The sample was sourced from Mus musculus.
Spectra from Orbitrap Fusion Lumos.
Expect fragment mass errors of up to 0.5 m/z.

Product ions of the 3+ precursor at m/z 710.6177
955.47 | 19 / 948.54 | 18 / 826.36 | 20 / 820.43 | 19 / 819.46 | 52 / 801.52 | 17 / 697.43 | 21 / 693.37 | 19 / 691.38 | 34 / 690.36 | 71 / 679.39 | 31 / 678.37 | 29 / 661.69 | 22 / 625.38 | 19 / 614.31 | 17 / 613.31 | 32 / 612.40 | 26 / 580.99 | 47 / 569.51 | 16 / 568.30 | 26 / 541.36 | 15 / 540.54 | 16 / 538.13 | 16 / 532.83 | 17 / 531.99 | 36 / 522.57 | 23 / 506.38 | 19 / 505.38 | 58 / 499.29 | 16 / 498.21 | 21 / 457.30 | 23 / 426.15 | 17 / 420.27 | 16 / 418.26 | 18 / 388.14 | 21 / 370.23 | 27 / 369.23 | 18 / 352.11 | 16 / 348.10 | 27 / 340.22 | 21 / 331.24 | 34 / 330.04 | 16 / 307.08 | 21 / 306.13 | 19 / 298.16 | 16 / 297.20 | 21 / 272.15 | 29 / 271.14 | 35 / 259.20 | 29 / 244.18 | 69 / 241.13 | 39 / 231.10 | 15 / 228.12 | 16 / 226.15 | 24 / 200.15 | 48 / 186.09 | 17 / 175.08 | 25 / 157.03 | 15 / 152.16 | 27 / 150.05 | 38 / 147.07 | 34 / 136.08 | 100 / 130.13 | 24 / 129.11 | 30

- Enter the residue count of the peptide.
  19 residues long.

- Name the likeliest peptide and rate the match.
  AQAVS(ph)EEEEEEEGQSSSPK
Certainty: almost certain, 99%

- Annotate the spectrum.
  y7 = 690.36 | y2 = 244.18 | y5 = 505.38 | y8 = 819.46 | b2 = 200.15 | b3 = 271.14 | y1 = 147.07 | y3 = 331.24 | y7 13C = 691.38 | y1-H2O = 129.11 | precursor-H3PO4+++ = 678.37 | b4 = 370.23 | b6-H3PO4 = 568.30 | y2-H2O = 226.15 | b7-H3PO4 = 697.43 | b8-H3PO4 = 826.36 | y5 13C = 506.38 | y8 13C = 820.43 | y9 = 948.54 | y4 = 418.26

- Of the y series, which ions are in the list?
  y1, y2, y3, y4, y5, y7, y8 and y9.

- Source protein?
  ATP-dependent RNA helicase DDX24 (Ddx24, Q9ESV0), residues 76 to 94.

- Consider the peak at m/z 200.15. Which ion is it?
  The peak at m/z 200.15 belongs to b2, i.e. the first 2 residues (AQ), charge 1+.